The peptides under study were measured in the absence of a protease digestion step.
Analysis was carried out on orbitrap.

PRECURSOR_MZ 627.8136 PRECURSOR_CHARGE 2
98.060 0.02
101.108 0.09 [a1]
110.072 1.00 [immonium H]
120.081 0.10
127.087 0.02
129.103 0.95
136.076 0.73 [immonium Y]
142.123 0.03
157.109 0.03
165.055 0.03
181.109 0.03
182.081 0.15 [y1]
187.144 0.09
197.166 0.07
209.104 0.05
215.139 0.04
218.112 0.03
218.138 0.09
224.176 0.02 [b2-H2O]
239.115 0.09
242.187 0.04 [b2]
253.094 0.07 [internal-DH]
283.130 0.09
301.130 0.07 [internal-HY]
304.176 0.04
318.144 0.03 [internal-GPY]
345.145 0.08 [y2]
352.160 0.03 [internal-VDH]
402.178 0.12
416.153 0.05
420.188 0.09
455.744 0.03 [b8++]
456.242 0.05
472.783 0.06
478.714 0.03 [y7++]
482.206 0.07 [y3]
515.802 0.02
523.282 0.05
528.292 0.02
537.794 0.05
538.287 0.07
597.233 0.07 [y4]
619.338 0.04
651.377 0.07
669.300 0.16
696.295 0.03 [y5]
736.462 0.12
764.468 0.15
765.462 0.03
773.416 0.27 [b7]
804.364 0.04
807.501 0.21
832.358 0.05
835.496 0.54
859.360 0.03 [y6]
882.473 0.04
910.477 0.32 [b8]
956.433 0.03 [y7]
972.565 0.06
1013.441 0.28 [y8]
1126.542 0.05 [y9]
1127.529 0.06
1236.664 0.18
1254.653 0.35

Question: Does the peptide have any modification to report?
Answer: No, there is none to report.

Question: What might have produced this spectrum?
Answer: KLGPYVDHYY
P(correct): 99%
Looks chimeric with: RFPHLLAHTY [z=2] - y2 283.130, b2 304.176, y3 420.188, b4 538.287, b5 651.377, b7 835.496